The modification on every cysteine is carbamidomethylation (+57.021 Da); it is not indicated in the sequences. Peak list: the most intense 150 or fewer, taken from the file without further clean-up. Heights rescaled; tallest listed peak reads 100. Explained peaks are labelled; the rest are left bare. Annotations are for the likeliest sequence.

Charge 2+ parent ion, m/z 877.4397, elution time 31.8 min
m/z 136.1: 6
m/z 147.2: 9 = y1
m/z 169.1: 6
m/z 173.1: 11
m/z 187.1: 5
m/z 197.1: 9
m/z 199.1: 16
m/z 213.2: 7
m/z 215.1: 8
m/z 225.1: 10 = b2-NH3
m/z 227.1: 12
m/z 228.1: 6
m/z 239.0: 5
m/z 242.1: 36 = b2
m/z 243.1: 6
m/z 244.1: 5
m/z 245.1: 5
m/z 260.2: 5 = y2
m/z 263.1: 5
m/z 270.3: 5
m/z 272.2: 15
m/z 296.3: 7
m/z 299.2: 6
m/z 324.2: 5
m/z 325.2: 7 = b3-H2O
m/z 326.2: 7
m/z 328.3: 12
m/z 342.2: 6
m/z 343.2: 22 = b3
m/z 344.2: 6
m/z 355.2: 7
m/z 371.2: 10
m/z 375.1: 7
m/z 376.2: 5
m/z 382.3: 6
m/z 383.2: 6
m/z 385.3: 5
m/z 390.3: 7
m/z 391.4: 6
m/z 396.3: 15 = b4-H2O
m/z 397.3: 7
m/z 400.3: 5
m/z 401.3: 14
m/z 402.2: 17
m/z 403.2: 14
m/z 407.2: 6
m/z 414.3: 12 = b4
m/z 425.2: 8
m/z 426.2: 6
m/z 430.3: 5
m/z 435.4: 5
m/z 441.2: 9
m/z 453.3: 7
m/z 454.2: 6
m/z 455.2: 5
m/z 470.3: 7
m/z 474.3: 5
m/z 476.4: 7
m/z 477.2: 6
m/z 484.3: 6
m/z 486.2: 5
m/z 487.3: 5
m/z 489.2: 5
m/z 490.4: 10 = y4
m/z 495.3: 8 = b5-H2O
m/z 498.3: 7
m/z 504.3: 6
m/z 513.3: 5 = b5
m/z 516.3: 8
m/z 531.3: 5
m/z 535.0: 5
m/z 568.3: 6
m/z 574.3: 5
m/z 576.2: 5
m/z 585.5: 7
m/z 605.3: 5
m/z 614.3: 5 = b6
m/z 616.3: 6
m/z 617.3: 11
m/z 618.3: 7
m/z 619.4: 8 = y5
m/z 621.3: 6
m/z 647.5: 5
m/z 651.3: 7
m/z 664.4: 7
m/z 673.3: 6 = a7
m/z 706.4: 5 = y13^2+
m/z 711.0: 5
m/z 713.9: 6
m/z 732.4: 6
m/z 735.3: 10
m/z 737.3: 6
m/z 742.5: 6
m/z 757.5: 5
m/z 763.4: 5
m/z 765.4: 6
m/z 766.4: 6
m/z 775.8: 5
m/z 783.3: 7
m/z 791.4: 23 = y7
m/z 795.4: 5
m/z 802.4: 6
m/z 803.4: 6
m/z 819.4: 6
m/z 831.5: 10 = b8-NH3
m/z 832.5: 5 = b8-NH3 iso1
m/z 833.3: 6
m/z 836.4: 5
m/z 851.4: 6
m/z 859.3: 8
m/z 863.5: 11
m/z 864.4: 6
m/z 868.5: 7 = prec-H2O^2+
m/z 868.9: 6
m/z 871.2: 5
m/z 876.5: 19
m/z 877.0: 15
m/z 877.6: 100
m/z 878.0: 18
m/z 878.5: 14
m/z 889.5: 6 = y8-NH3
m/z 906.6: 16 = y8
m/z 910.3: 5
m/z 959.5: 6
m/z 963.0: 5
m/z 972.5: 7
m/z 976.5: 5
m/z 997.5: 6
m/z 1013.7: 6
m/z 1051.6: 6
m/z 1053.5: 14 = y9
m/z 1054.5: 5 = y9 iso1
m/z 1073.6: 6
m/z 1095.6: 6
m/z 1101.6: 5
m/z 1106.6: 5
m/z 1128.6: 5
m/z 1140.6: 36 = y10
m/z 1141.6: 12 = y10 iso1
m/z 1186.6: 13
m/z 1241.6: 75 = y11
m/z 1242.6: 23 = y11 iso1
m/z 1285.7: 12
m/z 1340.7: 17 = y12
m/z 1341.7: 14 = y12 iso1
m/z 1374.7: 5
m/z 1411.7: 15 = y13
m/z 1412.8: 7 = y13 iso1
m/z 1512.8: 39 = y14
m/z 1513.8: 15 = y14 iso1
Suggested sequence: LQTAVTSFDGDEVMIK
Confidence: high
Mods: none
Formula: C76H124N18O27S
Calculated mass: 1752.8604 Da
Matched intensity: 35%
Bonds covered: 12 of 15
From protein: NADH:ubiquinone reductase (non-electrogenic) (Nmar_0008, A9A4Z9)
Order not fixed by the main ion series: L1-Q2, G10-D11, V13-M14

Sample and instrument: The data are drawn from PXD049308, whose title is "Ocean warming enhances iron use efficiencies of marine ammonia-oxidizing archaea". In terms of species, the sample is from Nitrosopumilus maritimus SCM1. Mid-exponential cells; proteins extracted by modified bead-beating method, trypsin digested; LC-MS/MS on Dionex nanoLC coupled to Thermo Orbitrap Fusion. Sample conditions: strain: SCM1; material: whole cells; medium: trace metal clean medium with 1 mM ammonia. Digestion protease: trypsin. Acquired on Orbitrap Fusion. The fragment scans are low resolution (about ±0.5 m/z).